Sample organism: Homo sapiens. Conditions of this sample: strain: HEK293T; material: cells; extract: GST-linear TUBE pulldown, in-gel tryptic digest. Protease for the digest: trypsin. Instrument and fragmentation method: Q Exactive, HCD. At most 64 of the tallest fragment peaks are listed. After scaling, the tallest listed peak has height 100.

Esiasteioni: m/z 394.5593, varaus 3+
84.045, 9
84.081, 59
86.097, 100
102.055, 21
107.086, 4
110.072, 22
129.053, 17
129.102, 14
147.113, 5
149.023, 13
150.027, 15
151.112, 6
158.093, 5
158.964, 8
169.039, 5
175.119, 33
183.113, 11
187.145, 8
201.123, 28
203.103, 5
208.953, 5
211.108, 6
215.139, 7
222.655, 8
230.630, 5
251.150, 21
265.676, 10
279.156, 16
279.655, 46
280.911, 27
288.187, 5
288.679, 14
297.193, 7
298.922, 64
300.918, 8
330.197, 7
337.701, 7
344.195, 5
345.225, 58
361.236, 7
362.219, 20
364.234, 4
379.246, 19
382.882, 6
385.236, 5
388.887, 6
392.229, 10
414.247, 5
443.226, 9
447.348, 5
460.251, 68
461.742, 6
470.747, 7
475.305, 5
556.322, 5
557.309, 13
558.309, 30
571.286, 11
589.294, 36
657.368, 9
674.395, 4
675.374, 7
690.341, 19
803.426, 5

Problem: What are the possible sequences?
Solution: KIHLTEN[Deamidated]GIR
Match confidence: high
Also possible: n/a

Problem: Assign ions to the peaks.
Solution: 175.119 = y1 | 345.225 = y3 | 460.251 = y4 | 230.630 = y4 2+ | 589.294 = y5 | 690.341 = y6 | 803.426 = y7 | 470.747 = y8 2+ | 379.246 = b3 | 297.193 = b5 2+ | 158.093 = y1-NH3 | 443.226 = y4-NH3 | 571.286 = y5-H2O | 461.742 = y8-H2O 2+ | 361.236 = b3-H2O | 362.219 = b3-NH3 | 475.305 = b4-NH3 | 288.187 = b5-H2O 2+ | 288.679 = b5-NH3 2+ | 388.887 = precursor-NH3 3+ | 187.145 = int. LT-CO | 215.139 = int. LT | 251.150 = int. IH | 364.234 = int. IHL | 84.045 = E-H2O immonium | 84.081 = K-NH3 immonium | 86.097 = L/I immonium | 102.055 = E immonium | 110.072 = H immonium

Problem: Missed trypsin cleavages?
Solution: The count is 1, after K1.

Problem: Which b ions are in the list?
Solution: b3 and b5.